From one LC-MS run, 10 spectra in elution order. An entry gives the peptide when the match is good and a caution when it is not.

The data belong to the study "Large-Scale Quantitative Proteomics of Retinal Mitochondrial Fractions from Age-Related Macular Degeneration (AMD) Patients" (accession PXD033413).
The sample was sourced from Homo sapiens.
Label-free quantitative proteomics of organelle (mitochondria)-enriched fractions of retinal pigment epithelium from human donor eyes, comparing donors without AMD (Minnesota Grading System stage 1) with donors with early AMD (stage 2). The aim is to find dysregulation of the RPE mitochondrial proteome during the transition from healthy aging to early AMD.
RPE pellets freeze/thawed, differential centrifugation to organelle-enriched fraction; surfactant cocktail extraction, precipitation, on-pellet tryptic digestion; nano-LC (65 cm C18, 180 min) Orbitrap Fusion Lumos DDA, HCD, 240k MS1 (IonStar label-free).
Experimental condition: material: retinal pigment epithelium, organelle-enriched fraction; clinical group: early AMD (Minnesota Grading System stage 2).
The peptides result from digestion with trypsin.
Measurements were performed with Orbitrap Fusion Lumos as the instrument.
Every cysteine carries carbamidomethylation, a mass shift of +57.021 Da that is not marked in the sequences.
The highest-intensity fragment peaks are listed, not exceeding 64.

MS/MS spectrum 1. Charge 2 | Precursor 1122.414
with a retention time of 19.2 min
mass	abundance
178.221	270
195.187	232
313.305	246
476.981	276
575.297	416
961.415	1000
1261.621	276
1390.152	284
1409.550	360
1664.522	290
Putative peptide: SCNNQCACNSSPCEQQSGR, probability 60%
Peak labels: y8 961.415; y5 575.297; y12 1409.550

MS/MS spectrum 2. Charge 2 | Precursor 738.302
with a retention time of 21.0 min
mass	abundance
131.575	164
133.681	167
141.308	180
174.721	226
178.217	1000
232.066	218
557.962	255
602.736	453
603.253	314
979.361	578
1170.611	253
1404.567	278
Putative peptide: AEAPQGCSCENPR, probability 90%
Mods: only the fixed ones
Bonds covered: 3 of 12
Peak labels: y8 979.361; y10^2 602.736; y12 1404.567

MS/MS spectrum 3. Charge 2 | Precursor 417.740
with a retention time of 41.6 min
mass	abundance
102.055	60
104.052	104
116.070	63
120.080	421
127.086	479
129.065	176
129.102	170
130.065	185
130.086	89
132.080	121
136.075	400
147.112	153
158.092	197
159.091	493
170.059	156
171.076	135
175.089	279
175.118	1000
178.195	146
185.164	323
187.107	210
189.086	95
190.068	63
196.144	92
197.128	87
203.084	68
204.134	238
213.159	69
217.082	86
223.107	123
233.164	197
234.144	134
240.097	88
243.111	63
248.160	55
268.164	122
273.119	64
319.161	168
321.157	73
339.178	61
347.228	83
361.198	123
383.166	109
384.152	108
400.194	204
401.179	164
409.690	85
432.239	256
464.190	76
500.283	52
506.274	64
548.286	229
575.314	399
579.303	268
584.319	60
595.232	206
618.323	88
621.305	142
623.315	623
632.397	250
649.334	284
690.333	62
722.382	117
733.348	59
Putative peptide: AMATLLSK, probability 90%
Mods: none
Bonds covered: 4 of 7
Peak labels: a2 175.089; y6 632.397; y1-H2O 129.102; y1 147.112; y2 234.144; imm. M 104.052; y1-NH3 130.086; y3 347.228; b2 203.084

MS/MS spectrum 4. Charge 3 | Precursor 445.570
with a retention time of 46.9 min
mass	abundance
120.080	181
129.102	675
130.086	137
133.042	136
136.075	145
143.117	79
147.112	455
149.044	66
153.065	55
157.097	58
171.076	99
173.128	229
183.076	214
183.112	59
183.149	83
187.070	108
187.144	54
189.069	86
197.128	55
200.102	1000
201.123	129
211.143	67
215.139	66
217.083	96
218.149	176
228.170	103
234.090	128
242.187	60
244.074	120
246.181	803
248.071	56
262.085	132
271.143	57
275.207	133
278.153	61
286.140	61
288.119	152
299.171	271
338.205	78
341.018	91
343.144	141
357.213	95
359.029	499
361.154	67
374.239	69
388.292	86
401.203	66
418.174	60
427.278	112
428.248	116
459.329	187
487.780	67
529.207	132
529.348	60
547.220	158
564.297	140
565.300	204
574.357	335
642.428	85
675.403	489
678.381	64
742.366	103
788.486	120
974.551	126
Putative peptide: CTVGEITDALKK, probability 99%
Mods: only the fixed ones
Bonds covered: 10 of 11
Peak labels: y1-H2O 129.102; y6 675.403; y1 147.112; y5 574.357; y4 459.329; b5 547.220; int. TDA 288.119; b3-H2O 343.144; y1-NH3 130.086; a1 133.042; y2 275.207; b2 262.085; b5-H2O 529.207; a2 234.090; y9 974.551; y7 788.486; b2-H2O 244.074; int. DALK 428.248; y3 388.292; y6^2 338.205; y9^2 487.780; b3 361.154; int. GEIT 401.203; int. VGE 286.140; b4 418.174

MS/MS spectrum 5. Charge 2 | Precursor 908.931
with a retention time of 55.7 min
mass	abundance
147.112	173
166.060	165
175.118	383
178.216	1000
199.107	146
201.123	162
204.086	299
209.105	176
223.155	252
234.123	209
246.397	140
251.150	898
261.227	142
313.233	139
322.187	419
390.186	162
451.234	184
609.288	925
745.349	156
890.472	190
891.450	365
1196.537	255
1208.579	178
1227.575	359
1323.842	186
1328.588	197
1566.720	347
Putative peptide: LHAEGIDLTEEPYSDK, probability 90%
Mods: none
Bonds covered: 6 of 15
Peak labels: y5 609.288; b2 251.150; b3 322.187; y14 1566.720; y10 1196.537; a2 223.155; b4 451.234; b11 1208.579; int. HA 209.105; y1 147.112

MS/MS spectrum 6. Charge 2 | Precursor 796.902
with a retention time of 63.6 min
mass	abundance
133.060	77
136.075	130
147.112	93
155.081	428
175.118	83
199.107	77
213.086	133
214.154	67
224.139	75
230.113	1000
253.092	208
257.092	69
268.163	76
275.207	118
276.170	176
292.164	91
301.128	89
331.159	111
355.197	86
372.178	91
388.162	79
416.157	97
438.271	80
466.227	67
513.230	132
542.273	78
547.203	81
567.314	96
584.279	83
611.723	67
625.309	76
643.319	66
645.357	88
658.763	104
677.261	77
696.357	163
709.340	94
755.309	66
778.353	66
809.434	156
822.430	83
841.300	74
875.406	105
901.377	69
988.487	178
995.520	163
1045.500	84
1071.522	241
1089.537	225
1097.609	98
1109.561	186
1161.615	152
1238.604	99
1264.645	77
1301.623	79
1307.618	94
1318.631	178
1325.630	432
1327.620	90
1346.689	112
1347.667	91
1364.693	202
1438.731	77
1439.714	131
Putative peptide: GPLSENWIEEYKK, probability 99%
Mods: none
Bonds covered: 11 of 12
Peak labels: y10 1325.630; b2 155.081; y8 1109.561; y5 696.357; y7 995.520; y6 809.434; imm. Y 136.075; y2 275.207; y9 1238.604; y4 567.314; y10-H2O 1307.618; y1 147.112; int. IEE 372.178; b4 355.197; y3 438.271; y11 1438.731; b3 268.163; b5-H2O 466.227

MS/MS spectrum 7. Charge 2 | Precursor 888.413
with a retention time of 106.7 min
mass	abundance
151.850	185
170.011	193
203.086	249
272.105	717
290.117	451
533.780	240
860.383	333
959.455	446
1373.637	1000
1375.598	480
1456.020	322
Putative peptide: AMSIPMWVDNVQCPK, probability 90%
Mods: only the fixed ones
Bonds covered: 5 of 14
Peak labels: y11 1373.637; b3-H2O 272.105; b3 290.117; y8 959.455; y7 860.383; b2 203.086

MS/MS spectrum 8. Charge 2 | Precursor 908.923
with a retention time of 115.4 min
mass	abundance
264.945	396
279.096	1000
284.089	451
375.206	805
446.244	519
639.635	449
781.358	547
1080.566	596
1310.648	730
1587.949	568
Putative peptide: YDVETETWTFVAPMK, probability 90%
Mods: none
Bonds covered: 5 of 14
Peak labels: b2 279.096; y3 375.206; y11 1310.648; y9 1080.566; y4 446.244

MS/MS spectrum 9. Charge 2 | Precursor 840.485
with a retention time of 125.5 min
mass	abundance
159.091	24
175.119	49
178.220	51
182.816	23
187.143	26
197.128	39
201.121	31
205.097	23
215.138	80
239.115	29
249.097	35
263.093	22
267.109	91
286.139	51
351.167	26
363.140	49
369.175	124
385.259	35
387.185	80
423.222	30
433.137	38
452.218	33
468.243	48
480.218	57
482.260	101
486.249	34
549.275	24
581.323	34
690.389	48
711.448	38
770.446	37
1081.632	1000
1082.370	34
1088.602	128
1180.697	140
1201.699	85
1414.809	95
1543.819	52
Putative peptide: GDITLVPTINGTLPIR, probability 90%
Mods: none
Bonds covered: 7 of 15
Peak labels: y10 1081.632; y11 1180.697; b4-H2O 369.175; b5-H2O 482.260; int. IT 215.138; b4 387.185; b3 286.139; y1 175.119; int. VP 197.128; y7 770.446; y3 385.259; b6-H2O 581.323; int. IT-CO 187.143

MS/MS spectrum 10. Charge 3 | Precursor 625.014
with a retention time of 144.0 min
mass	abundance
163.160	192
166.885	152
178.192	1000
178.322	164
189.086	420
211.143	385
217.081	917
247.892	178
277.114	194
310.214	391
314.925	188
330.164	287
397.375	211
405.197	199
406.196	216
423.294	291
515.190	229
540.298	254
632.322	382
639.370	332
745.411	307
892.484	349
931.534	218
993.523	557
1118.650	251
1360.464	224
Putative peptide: SELPLVIQTFLNLEEK, probability 99%
Mods: none
Bonds covered: 9 of 15
Peak labels: b2 217.081; y8 993.523; a2 189.086; int. PLV 310.214; int. LP 211.143; y5 632.322; y7 892.484; b6 639.370; y6 745.411; int. LPLV 423.294; b3 330.164; b5 540.298; y3 405.197